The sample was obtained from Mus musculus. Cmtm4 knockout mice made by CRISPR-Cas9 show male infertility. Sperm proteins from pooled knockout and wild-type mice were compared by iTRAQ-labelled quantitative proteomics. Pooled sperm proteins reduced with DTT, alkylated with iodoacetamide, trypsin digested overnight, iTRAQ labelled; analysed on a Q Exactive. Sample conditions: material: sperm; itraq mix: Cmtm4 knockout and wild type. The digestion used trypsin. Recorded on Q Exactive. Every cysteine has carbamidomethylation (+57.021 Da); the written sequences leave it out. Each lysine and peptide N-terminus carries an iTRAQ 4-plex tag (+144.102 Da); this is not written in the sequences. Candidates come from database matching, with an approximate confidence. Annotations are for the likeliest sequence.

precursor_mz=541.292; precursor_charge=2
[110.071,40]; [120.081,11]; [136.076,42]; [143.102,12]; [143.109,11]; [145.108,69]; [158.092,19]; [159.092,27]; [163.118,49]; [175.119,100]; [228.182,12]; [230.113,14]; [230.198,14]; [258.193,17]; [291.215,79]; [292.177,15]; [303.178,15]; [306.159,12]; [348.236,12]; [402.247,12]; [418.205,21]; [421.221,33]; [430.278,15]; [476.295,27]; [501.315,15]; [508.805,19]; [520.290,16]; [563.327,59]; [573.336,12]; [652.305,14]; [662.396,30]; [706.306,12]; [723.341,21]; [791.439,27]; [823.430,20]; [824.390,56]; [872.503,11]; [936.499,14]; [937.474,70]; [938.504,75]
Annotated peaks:
* 136.076 = Y immonium
* 145.108 = cleaved tag
* 158.092 = y_1-NH3
* 175.119 = y_1
* 230.198 = a_1
* 258.193 = b_1
* 430.278 = b_3
* 501.315 = b_4
* 652.305 = y_5
* 723.341 = y_6
* 824.390 = y_7
Candidate peptides:
1) LTAAQYDR	0.99
Elemental formula: C44[13C]3H76N13[15N]O15; Calculated mass: 1080.5686 Da; Explained intensity: 33%; Source protein: Periplakin (Ppl, Q9R269)